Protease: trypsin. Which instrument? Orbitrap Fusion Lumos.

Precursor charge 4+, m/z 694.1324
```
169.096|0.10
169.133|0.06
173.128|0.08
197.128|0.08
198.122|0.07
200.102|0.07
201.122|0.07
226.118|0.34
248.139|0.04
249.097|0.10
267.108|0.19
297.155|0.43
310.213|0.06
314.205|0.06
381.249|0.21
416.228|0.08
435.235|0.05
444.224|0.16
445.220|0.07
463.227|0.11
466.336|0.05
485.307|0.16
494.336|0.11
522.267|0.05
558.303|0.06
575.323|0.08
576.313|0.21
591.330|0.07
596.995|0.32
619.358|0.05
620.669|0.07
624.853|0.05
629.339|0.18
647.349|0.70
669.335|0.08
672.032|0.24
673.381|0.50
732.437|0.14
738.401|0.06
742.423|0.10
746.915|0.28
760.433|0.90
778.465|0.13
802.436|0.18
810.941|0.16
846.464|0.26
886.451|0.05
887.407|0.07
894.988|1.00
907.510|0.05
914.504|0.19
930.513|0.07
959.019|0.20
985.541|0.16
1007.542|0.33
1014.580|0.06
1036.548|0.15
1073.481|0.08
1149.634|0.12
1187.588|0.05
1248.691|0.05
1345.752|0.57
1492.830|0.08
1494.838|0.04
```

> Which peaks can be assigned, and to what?
| m/z | ion |
|---|---|
| 485.307 | y4 |
| 778.465 | y6 |
| 907.510 | y7 |
| 1036.548 | y8 |
| 1149.634 | y9 |
| 575.323 | y9++ |
| 1248.691 | y10 |
| 624.853 | y10++ |
| 1345.752 | y11 |
| 673.381 | y11++ |
| 1492.830 | y12 |
| 746.915 | y12++ |
| 810.941 | y13++ |
| 846.464 | y14++ |
| 894.988 | y15++ |
| 596.995 | y15+++ |
| 930.513 | y16++ |
| 620.669 | y16+++ |
| 959.019 | y17++ |
| 1007.542 | y18++ |
| 672.032 | y18+++ |
| 267.108 | b2 |
| 463.227 | b4 |
| 576.313 | b5 |
| 647.349 | b6 |
| 760.433 | b7 |
| 914.504 | b9 |
| 985.541 | b10 |
| 738.401 | y12-NH3++ |
| 802.436 | y13-NH3++ |
| 249.097 | b2-H2O |
| 445.220 | b4-H2O |
| 558.303 | b5-H2O |
| 629.339 | b6-H2O |
| 742.423 | b7-H2O |
| 435.235 | a4 |
| 619.358 | a6 |
| 732.437 | a7 |
| 169.096 | AP internal |
| 169.133 | PV-CO internal |
| 197.128 | PV internal |
| 200.102 | AQ internal |
| 226.118 | PGA internal |
| 297.155 | PAQ internal |
| 310.213 | PVL internal |
| 381.249 | PVLA internal |
| 444.224 | PAQF internal |
| 494.336 | PVLAL internal |
| 522.267 | PGAPAQ internal |

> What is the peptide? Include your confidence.
EHPVLALPGAPAQFPVLEEHRPLQK 99%

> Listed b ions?
b2, b4, b5, b6, b7, b9 and b10.

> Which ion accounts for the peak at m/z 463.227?
Ion b4 is the peak at m/z 463.227: the first 4 residues (EHPV), charge 1+.